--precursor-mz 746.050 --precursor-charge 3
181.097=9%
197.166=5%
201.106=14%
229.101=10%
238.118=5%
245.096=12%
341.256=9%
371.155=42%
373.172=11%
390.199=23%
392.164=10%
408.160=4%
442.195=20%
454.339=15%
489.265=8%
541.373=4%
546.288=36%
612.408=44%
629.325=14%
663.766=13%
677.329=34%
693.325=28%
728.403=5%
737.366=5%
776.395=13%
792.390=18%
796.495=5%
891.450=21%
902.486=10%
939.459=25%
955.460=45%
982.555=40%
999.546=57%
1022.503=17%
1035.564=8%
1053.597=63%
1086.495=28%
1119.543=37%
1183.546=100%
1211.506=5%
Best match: KVIISAPSADAPMYVM[+15.9949]GVNEK
Confidence: likely
Other candidates: KVIISAPSADAPM[+15.9949]YVMGVNEK (unlikely)
The fragments leave the site open.
Fragment annotation (first sequence):
201.11: PM-CO internal
229.10: PM internal
341.26: b3
371.16: PSAD internal
373.17: y3-NH3
390.20: y3
392.16: PMY internal
442.20: PSADA internal
454.34: b4
489.27: y4
541.37: b5
546.29: y5
612.41: b6
629.33: y6-CH4SO
693.33: y6
792.39: y7
796.50: b8
955.46: y8
982.56: b10
1022.50: y9-CH4SO
1053.60: b11
1086.50: y9
1183.55: y10

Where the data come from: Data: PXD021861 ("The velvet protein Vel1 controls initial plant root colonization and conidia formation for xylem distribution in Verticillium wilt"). The material is from Verticillium dahliae JR2. Experimental condition: strain: JR2; material: mycelium; medium: potato dextrose medium; time: 72 h growth; extract: GFP-Trap affinity pull-down. The sample was digested using trypsin. Instrument of acquisition: Q Exactive HF. Where isotope peaks gave a fragment's charge, it was converted to its singly charged m/z.